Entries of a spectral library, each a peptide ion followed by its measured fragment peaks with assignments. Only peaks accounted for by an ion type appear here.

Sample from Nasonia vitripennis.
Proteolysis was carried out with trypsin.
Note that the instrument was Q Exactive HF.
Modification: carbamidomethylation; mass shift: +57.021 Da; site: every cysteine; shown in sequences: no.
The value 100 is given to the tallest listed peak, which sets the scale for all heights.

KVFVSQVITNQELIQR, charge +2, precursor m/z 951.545
-----
175.119   28 (y1)
219.148   6 (int. VF-CO)
227.176   5 (int. LI)
228.169   5 (b2)
247.142   12 (int. VF)
303.177   17 (y2)
315.165   7 (int. VSQ)
357.225   6 (b3-H2O)
375.239   13 (b3)
416.260   20 (y3)
446.311   17 (a4)
474.307   19 (b4)
529.341   19 (y4)
658.388   5 (y5)
689.392   16 (b6)
786.441   7 (y6)
788.466   34 (b7)
1001.536   77 (y8)
1114.621   100 (y9)
1213.691   48 (y10)
1341.748   31 (y11)
1428.778   93 (y12)
1527.862   30 (y13)
1674.920   27 (y14)
-----
Estimated confidence: almost certain

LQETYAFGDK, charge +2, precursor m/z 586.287
-----
84.045   14 (imm. E-H2O)
84.081   23 (imm. K-NH3)
86.097   100 (imm. L/I)
101.071   11 (imm. Q)
102.055   14 (imm. E)
120.081   50 (imm. F)
129.102   63 (y1-H2O)
130.086   14 (y1-NH3)
136.076   25 (imm. Y)
147.112   27 (y1)
225.123   12 (b2-NH3)
242.149   27 (b2)
319.161   8 (y3)
466.231   11 (y4)
520.731   7 (y9-H2O++)
537.267   9 (y5)
700.320   7 (y6)
912.399   6 (y8-H2O)
930.415   22 (y8)
1041.440   6 (y9-NH3)
-----
Estimated confidence: almost certain

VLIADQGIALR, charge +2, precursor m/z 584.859
-----
84.045   6 (imm. Q-NH3)
86.097   100 (imm. L/I)
101.071   6 (imm. Q)
143.118   5 (int. GI-CO)
157.133   7 (int. IA-CO)
171.112   4 (int. GI)
175.119   13 (y1)
185.129   8 (int. IA)
185.165   48 (a2)
199.181   15 (int. LI-CO)
213.159   58 (b2)
227.175   7 (int. LI)
288.201   3 (y2)
300.154   5 (int. IAD)
326.242   7 (b3)
359.238   7 (y3)
413.236   3 (y8-H2O++)
472.324   2 (y4)
529.346   13 (y5)
640.368   4 (b6)
657.404   21 (y6)
772.431   25 (y7)
825.452   3 (y8-H2O)
843.467   61 (y8)
956.552   38 (y9)
1069.636   3 (y10)
-----
Estimated confidence: almost certain